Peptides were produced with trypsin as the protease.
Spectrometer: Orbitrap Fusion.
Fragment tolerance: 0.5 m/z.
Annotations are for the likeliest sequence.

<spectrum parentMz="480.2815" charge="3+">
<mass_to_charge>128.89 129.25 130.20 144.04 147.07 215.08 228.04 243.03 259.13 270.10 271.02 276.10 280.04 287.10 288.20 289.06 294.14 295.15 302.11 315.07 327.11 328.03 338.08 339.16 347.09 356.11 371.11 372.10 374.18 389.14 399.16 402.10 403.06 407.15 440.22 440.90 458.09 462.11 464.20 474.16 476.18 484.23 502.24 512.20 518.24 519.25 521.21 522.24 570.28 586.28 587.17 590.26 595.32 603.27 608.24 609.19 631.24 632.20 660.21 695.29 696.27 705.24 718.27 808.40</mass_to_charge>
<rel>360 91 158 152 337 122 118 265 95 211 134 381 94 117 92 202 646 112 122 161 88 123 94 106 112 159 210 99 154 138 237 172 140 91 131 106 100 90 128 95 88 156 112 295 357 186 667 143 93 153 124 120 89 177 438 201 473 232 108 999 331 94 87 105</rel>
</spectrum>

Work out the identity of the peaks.
147.07 → y1 +K
294.14 → y2 +F
407.15 → y3 +I
464.20 → y4 +G
521.21 → y5 +G
608.24 → y6 +S
695.29 → y7 +S
808.40 → y8 +L
276.10 → b2 +FK
389.14 → b3 +L
518.24 → b4 +E
631.24 → b5 +I
603.27 → a5
522.24 → y5 isotope
609.19 → y6 isotope
632.20 → b5 isotope
696.27 → y7 isotope

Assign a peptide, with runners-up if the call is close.
FKLEILSSGGIFK (secure)

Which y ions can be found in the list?
y1, y2, y3, y4, y5, y6, y7 and y8.

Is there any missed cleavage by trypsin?
The missed-cleavage count is 1, with no cut after K2.

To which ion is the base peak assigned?
That peak, m/z 695.29, is y7: the last 7 residues (SSGGIFK), charge 1+.